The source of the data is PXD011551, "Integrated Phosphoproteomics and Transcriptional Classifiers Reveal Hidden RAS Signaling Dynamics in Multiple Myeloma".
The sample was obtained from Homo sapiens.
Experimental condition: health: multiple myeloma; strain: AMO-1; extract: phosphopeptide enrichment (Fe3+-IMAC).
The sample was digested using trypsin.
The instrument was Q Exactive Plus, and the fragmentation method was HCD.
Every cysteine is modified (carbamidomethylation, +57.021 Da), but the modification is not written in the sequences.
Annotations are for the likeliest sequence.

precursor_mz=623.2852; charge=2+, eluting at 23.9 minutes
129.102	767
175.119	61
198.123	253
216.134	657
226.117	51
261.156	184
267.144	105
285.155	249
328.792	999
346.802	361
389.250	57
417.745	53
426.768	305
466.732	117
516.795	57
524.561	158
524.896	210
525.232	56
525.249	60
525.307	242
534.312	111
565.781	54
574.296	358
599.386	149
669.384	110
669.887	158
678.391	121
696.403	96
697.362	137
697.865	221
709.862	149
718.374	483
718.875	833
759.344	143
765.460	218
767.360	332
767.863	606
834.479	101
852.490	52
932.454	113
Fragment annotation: y1-18 (129.102), b2-18 (198.123), b2 (216.134), y2 (261.156), b3-98 (285.155), y3 (389.250), y8-98^2+ (466.732), p-98^2+ (574.296), y5 (599.386), b7-98 (759.344), y7-98 (765.460), y8-98 (932.454)
Suggested sequence: SKS[+79.9663]PS[+79.9663]PLKNK (0.95)
Mods: phosphorylation on S3 and phosphorylation on S5 | Theoretical neutral mass: 1244.5567 Da | Precursor error: -0.7 ppm | Share of listed intensity explained: 34% | From protein: Pre-mRNA cleavage complex 2 protein Pcf11 (PCF11, O94913) | Protein's organism: Homo sapiens | Residues whose order the peaks leave open: S1-K2, S3-S5, P6-L7, N9-K10